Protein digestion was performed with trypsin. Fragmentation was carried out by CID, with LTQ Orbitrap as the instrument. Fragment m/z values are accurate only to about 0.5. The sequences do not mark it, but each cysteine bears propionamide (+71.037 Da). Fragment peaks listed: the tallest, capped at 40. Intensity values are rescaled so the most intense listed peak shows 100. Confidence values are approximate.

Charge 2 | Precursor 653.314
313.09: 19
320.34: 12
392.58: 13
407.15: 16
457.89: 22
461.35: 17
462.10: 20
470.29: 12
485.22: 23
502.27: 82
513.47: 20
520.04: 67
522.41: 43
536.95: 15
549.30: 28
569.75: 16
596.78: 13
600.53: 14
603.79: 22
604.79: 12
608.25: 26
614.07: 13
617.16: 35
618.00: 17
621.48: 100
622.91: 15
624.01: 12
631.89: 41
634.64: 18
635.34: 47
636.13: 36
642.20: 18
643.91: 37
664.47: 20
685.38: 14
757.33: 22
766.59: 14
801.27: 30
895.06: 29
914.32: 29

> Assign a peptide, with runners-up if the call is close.
VYEIHDM[+15.9949]GIGR
Probability: 99%

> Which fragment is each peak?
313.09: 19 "?"
320.34: 12 "?"
392.58: 13 "?"
407.15: 16 "?"
457.89: 22 "y8++"
461.35: 17 "?"
462.10: 20 "?"
470.29: 12 "?"
485.22: 23 "?"
502.27: 82 "?"
513.47: 20 "?"
520.04: 67 "?"
522.41: 43 "y9++"
536.95: 15 "?"
549.30: 28 "y5+"
569.75: 16 "?"
596.78: 13 "?"
600.53: 14 "?"
603.79: 22 "y10++"
604.79: 12 "?"
608.25: 26 "?"
614.07: 13 "?"
617.16: 35 "?"
618.00: 17 "?"
621.48: 100 "?"
622.91: 15 "?"
624.01: 12 "?"
631.89: 41 "?"
634.64: 18 "?"
635.34: 47 "?"
636.13: 36 "?"
642.20: 18 "b5+"
643.91: 37 "prec-H2O++"
664.47: 20 "y6+"
685.38: 14 "?"
757.33: 22 "b6+"
766.59: 14 "?"
801.27: 30 "y7+"
895.06: 29 "?"
914.32: 29 "y8+"

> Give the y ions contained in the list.
y5, y6, y7, y8, y9 and y10.